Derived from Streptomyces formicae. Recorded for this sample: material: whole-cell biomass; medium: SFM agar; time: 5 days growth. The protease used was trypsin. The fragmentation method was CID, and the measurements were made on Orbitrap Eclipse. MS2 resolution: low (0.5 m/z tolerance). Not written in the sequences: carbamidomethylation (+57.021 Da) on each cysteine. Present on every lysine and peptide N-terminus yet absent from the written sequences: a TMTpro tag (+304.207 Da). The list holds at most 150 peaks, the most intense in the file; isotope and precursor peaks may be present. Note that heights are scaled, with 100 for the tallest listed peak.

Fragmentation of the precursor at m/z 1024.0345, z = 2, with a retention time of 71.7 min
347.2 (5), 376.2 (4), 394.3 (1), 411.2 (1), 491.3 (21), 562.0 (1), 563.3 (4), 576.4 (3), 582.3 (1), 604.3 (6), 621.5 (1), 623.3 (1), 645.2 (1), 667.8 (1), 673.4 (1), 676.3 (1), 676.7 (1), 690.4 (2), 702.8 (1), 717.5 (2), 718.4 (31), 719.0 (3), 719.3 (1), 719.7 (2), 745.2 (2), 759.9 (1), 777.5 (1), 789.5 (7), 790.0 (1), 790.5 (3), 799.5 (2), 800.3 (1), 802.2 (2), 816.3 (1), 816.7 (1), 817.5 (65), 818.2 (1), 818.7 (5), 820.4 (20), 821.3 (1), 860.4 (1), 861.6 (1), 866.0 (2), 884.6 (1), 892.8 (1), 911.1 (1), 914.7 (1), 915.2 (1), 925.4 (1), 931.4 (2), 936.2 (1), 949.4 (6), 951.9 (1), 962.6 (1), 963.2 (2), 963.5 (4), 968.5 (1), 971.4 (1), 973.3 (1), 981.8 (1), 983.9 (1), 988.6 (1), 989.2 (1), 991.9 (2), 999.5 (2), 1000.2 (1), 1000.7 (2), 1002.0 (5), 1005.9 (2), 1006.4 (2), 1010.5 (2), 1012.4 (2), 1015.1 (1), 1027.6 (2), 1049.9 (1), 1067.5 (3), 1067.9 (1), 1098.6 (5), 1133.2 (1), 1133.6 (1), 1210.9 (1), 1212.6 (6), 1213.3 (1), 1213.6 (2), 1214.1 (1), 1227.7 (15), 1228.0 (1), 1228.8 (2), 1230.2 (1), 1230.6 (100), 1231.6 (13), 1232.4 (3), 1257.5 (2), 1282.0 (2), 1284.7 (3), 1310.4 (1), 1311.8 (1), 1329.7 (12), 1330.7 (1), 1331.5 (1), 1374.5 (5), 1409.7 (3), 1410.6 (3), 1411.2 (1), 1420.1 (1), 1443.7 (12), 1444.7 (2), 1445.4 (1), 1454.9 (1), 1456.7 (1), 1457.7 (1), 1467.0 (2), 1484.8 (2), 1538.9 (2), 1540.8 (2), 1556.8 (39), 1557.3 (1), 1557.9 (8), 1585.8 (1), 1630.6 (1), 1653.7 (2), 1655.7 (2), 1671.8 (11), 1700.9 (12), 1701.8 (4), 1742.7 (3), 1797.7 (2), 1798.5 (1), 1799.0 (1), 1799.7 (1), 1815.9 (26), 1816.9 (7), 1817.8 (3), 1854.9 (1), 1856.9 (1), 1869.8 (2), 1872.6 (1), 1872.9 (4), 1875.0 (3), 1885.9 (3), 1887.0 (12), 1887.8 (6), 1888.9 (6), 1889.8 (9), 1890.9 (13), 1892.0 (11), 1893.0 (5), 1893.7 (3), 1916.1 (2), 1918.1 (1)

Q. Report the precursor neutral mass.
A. The neutral mass is 2046.054 Da, from (m/z − 1.00728) × 2.

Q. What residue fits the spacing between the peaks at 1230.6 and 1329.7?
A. The distance between the peaks is 99.1, which fits the residue mass of valine (V), 99.1.

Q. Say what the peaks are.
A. 347.2 y3+ | 376.2 b1+ | 491.3 b2+ | 563.3 y5+ | 576.4 a3+ | 604.3 b3+ | 690.4 a4+ | 718.4 b4+ | 789.5 a5+ | 799.5 b5-H2O+ | 817.5 b5+ | 820.4 y8+ | 821.3 y8+ M+1 | 949.4 y9+ | 999.5 a7+ | 1098.6 b8+ | 1212.6 y12-H2O+ | 1227.7 b9+ | 1230.6 y12+ | 1231.6 y12+ M+1 | 1284.7 b10+ | 1329.7 y13+ | 1330.7 y13+ M+1 | 1443.7 y14+ | 1444.7 y14+ M+1 | 1484.8 b12+ | 1556.8 y15+ | 1671.8 y16+ | 1700.9 b14+ | 1701.8 b14+ M+1 | 1815.9 b15+ | 1816.9 b15+ M+1 | 1872.9 b16+

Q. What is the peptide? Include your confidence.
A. ADLNVPLAEGSITDDGR
Chance of being right: 99%